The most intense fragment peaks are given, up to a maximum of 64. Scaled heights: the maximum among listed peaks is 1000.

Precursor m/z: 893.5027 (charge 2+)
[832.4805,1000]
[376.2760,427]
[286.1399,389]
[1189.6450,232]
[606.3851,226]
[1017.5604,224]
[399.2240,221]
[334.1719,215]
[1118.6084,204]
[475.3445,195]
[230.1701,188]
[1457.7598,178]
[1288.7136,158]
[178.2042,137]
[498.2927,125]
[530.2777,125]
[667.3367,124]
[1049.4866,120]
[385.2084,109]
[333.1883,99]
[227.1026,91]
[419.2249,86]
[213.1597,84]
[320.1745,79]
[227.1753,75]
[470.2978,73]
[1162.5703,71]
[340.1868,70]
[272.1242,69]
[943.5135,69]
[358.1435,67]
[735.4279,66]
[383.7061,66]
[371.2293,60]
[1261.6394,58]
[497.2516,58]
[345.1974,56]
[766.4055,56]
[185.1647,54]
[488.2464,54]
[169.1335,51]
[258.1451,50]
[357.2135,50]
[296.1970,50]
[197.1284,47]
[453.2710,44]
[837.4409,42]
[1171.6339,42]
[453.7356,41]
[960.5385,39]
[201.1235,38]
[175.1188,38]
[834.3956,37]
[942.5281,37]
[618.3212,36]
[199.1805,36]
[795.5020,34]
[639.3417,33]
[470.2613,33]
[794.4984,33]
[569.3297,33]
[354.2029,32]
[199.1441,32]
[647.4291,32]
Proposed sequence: GDILVVATGQPEMVK[TMT6plex]
Est. probability: 99%
Alternative assignments: none
Mods: a TMT 6/10/11-plex tag on K15; Elemental formula: C76[13C]4H137N18[15N]O24S; Calculated monoisotopic mass: 1784.9909 Da; Intensity explained: 64%; Taxon: Mus musculus; Order taken from the database: G1-I3
Ions assigned: 185.16 -> internal LV-CO, 199.14 -> internal VV, 199.18 -> internal IL-CO, 213.16 -> internal LV, 227.10 -> internal PE, 227.18 -> internal IL, 230.17 -> cleaved tag, 258.15 -> a3, 286.14 -> b3, 358.14 -> internal PEM, 371.23 -> a4, 376.28 -> y1, 399.22 -> b4, 470.30 -> a5, 475.34 -> y2, 498.29 -> b5, 606.39 -> y3, 735.43 -> y4, 832.48 -> y5, 942.53 -> y6-H2O, 943.51 -> y6-NH3, 960.54 -> y6, 1017.56 -> y7, 1118.61 -> y8, 1171.63 -> y9-H2O, 1189.65 -> y9, 1288.71 -> y10

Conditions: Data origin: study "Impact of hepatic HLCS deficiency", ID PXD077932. Sample from Mus musculus. The sample: run type: fraction series; material: liver; genotype: Hlcs floxed; time: 24 h fasted; tmt mix: eGFP-injected control and iCre-injected Hlcs liver knockout; fraction: 16. Digestion was done with trypsin. Acquired on Orbitrap Fusion Lumos with HCD.